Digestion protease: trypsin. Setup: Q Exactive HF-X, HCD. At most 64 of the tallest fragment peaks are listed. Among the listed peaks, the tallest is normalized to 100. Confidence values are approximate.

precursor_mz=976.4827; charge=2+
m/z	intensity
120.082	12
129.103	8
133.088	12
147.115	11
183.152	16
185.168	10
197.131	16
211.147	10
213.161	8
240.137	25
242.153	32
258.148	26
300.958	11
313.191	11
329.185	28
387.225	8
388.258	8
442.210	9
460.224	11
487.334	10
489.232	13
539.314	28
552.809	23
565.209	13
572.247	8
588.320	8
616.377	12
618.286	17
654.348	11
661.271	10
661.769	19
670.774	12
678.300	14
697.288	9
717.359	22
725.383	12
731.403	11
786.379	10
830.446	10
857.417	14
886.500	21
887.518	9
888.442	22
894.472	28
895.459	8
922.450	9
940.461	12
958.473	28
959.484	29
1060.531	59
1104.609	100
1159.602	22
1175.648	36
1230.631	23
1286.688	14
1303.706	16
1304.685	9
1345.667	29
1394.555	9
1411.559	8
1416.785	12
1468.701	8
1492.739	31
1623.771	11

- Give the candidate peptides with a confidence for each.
    GSLAMFDAVTAYADHLNR (firm, 99%)

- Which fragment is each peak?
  {"imm(F)": 120.082, "b3-18": 240.137, "b3": 258.148, "b4": 329.185, "b5": 460.224, "y4": 539.314, "y5": 654.348, "y6": 725.383, "y7": 888.442, "y16-18^2": 895.459, "y8": 959.484, "y9": 1060.531, "y10": 1159.602, "y11": 1230.631, "y12": 1345.667, "y13": 1492.739, "y14": 1623.771}

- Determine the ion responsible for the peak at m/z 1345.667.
  m/z 1345.667 is identified as y12, representing the last 12 residues (DAVTAYADHLNR), charge 1+.

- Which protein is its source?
  DNA 3'-5' helicase (C122C_0276, A0A9Q3SV67, Leuconostoc gasicomitatum), residues 325 to 342.

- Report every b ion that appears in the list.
  b3, b4 and b5.